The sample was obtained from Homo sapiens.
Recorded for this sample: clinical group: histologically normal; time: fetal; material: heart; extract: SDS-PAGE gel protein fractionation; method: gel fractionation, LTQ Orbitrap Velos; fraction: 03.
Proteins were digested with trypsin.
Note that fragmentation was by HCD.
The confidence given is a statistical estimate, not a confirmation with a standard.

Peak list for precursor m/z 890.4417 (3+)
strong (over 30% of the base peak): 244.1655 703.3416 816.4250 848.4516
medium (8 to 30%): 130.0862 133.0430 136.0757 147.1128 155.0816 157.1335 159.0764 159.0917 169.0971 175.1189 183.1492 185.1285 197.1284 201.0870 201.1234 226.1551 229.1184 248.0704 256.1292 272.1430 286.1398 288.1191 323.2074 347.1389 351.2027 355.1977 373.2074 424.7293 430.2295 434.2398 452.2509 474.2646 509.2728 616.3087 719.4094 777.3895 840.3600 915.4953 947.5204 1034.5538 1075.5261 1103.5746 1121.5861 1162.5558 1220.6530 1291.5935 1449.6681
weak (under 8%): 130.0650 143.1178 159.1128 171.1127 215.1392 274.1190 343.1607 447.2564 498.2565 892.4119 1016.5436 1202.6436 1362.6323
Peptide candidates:
  PGPVTGPIEVSSVSAESC(+57.02)VLSWGEPK (confidence 0.99)
Elemental formula: C117H185N29O40S; Monoisotopic mass: 2668.3054 Da; Mass error: -0.8 ppm; Cleavages seen: 22 of 25; From protein: Titin (TTN, Q8WZ42); Residues: 29668-29693
Annotated peaks: 244.1655: y2 | 848.4516: b9 | 703.3416: y6 | 816.4250: y7 | 719.4094: b8 | 947.5204: b10 | 147.1128: y1 | 351.2027: b4 | 430.2295: y4 | 159.0917: Imm-W | 616.3087: y5 | 1162.5558: y10 | 1103.5746: b12-H2O | 355.1977: y3-H2O | 1449.6681: y13 | 256.1292: internal-TGP | 509.2728: b6 | 323.2074: a4 | 915.4953: y8 | 1121.5861: b12 | 452.2509: b5 | 159.0764: internal-TG | 1075.5261: y9 | 226.1551: y2-H2O | 1034.5538: b11 | 434.2398: b5-H2O | 1291.5935: y11 | 133.0430: Imm-C(cam) | 155.0816: b2 | 288.1191: internal-SAE | 130.0862: y1-NH3 | 201.0870: internal-AE | 248.0704: internal-SC(+57.02) | 373.2074: y3 | 229.1184: internal-EV | 201.1234: internal-VT | 1220.6530: b13 | 197.1284: internal-PV | 347.1389: internal-SC(+57.02)V | 1202.6436: b13-H2O | 1362.6323: y12 | 274.1190: internal-SW | 1016.5436: b11-H2O